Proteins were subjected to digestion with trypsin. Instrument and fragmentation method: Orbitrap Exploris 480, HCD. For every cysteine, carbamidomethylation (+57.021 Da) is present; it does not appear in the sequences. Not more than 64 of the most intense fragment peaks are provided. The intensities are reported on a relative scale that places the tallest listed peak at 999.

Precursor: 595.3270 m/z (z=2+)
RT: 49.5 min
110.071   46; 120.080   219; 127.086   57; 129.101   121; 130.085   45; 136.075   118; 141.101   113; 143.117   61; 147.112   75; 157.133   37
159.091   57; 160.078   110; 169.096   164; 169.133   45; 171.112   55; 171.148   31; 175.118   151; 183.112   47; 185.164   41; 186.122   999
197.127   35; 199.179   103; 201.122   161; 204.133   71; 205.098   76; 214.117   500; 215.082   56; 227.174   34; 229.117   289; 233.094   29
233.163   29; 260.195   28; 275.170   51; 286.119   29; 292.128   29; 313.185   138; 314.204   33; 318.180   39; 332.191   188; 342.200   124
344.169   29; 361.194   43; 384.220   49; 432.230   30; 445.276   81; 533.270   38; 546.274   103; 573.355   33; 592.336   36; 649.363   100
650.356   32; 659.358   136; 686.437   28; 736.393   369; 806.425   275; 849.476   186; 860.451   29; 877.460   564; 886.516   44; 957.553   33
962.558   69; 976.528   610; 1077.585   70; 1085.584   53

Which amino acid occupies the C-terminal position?
Arginine [R].

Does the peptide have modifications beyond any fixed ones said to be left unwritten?
No, none.

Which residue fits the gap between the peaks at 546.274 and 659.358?
Here the gap is 113.084, a match for leucine or isoleucine (L/I) with its residue mass of 113.084.

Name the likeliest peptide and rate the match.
{"NVVAFINAWR": 0.99}

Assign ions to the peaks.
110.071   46 unassigned; 120.080   219 immonium F; 127.086   57 unassigned; 129.101   121 unassigned; 130.085   45 unassigned; 136.075   118 unassigned; 141.101   113 unassigned; 143.117   61 VA-CO internal; 147.112   75 unassigned; 157.133   37 unassigned
159.091   57 immonium W; 160.078   110 unassigned; 169.096   164 unassigned; 169.133   45 unassigned; 171.112   55 VA internal; 171.148   31 unassigned; 175.118   151 y(1); 183.112   47 unassigned; 185.164   41 unassigned; 186.122   999 a(2)
197.127   35 unassigned; 199.179   103 unassigned; 201.122   161 unassigned; 204.133   71 unassigned; 205.098   76 unassigned; 214.117   500 b(2); 215.082   56 unassigned; 227.174   34 unassigned; 229.117   289 unassigned; 233.094   29 unassigned
233.163   29 unassigned; 260.195   28 unassigned; 275.170   51 unassigned; 286.119   29 unassigned; 292.128   29 unassigned; 313.185   138 b(3); 314.204   33 unassigned; 318.180   39 VAF internal; 332.191   188 unassigned; 342.200   124 unassigned
344.169   29 y(2)-NH3; 361.194   43 y(2); 384.220   49 b(4); 432.230   30 y(3); 445.276   81 unassigned; 533.270   38 unassigned; 546.274   103 y(4); 573.355   33 unassigned; 592.336   36 unassigned; 649.363   100 unassigned
650.356   32 unassigned; 659.358   136 y(5); 686.437   28 unassigned; 736.393   369 unassigned; 806.425   275 y(6); 849.476   186 unassigned; 860.451   29 unassigned; 877.460   564 y(7); 886.516   44 unassigned; 957.553   33 unassigned
962.558   69 unassigned; 976.528   610 y(8); 1077.585   70 unassigned; 1085.584   53 unassigned
Likely co-fragmented peptide: IDIISGFLGAGK [z=2] - y(1) 147.112, y(2) 204.133, b(2) 229.117, y(3) 275.170, y(4) 332.191, b(3) 342.200, y(5) 445.276, y(6) 592.336, y(7) 649.363, y(8) 736.393, y(9) 849.476, y(10) 962.558, y(11) 1077.585